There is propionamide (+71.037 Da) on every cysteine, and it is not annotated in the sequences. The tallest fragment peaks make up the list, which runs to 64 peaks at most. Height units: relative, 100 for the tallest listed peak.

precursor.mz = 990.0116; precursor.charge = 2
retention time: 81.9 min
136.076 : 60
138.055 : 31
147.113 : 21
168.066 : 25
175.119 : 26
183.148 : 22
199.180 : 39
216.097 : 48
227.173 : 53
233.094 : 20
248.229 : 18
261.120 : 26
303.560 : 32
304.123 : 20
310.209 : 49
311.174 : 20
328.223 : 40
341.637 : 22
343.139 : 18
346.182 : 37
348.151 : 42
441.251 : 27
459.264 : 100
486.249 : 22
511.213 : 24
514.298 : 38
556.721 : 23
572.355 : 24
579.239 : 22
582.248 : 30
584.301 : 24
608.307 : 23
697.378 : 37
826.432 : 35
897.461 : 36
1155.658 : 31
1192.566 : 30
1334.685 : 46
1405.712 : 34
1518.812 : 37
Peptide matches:
- IITMLPTSINAIEAYSGAN (very strong)
Formula: C87H143N21O29S
Intensity explained: 54%
Backbone bonds with an ion: 9 of 18
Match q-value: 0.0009
Source protein: 3-hydroxyisobutyrate dehydrogenase, mitochondrial (HIBADH, Q2HJD7)
Residues: 99-117
Neutral mass: 1978.009 Da
Order taken from the database: P6-A11, I12-E13, G17-N19
Ions assigned:
136.076 → immonium Y
199.180 → a2
216.097 → internal SGA
227.173 → b2
233.094 → internal TM
261.120 → y3
310.209 → b3-H2O
328.223 → b3
346.182 → internal ITM
348.151 → y4
441.251 → b4-H2O
459.264 → b4
511.213 → y5
572.355 → b5
582.248 → y6
584.301 → internal PTSINA
1155.658 → b11
1192.566 → y12-NH3

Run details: Sampled organism(s): Bos taurus. Sample conditions: strain: German Holstein; material: kidney cortex and medulla; medium: total mixed ration, 15% crude protein. The digestion used trypsin. The experiment used Q Exactive HF as its mass spectrometer.